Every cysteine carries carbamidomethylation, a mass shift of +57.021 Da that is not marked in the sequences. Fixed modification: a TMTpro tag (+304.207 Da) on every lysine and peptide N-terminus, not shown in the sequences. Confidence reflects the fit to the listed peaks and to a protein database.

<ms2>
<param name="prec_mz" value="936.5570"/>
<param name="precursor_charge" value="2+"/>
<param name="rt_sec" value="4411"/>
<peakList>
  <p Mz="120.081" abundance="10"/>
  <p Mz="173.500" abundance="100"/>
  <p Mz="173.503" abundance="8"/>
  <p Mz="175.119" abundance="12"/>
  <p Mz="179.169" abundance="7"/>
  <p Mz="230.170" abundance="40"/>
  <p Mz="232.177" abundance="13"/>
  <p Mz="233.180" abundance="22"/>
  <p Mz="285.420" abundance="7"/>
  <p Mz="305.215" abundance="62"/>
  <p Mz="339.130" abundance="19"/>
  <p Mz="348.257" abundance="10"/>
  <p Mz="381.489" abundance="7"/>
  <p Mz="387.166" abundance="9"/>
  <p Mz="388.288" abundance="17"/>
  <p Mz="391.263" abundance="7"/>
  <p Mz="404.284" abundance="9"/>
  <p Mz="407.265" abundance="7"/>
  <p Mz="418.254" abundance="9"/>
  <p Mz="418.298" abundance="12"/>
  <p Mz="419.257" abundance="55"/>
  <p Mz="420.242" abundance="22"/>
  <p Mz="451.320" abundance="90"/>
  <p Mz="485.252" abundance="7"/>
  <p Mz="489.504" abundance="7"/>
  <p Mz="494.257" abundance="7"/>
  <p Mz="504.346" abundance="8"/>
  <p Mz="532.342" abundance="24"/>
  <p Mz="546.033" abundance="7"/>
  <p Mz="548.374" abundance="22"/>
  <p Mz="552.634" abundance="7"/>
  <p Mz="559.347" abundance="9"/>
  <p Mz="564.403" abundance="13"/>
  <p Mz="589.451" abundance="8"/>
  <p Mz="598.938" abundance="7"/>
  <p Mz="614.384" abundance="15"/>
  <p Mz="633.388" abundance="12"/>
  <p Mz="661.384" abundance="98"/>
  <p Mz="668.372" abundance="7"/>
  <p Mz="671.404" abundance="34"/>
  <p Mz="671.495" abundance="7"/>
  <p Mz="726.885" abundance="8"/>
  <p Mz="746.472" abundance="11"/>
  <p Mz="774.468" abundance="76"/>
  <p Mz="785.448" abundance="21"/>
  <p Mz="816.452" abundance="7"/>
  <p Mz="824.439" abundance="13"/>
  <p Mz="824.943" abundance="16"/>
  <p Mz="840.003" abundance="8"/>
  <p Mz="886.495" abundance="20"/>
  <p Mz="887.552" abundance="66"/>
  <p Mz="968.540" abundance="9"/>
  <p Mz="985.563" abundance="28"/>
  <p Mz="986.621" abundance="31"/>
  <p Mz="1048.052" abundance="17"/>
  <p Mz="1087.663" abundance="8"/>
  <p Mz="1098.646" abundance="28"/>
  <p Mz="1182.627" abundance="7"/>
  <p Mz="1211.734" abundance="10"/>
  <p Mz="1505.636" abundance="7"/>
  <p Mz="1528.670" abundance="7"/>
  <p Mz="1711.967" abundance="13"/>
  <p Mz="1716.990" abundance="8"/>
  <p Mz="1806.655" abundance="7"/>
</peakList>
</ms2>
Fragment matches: 305.215 = cleaved tag | 391.263 = a1 | 419.257 = b1 | 451.320 = y1 | 504.346 = a2 | 532.342 = b2 | 614.384 = y2 | 633.388 = a3 | 661.384 = b3 | 671.404 = y3 | 746.472 = a4 | 774.468 = b4 | 785.448 = y4 | 886.495 = y5 | 887.552 = b5 | 968.540 = y6-NH3 | 985.563 = y6 | 986.621 = b6 | 1087.663 = b7 | 1098.646 = y7 | 1211.734 = y8
Sequences that fit:
  NLEIIVTNGYK, 0.99
Matched intensity: 56%
Bonds covered: 10 of 10
Precursor neutral mass: 1871.099 Da
Order not shown by the fragments: none

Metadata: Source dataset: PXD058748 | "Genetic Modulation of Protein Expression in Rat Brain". This sample is of Rattus norvegicus origin. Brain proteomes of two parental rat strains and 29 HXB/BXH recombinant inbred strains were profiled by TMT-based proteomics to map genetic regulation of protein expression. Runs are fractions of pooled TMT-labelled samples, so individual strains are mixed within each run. Sample conditions: material: whole brain. Proteolytic enzyme: trypsin. How were the spectra acquired? On Orbitrap Fusion, using HCD.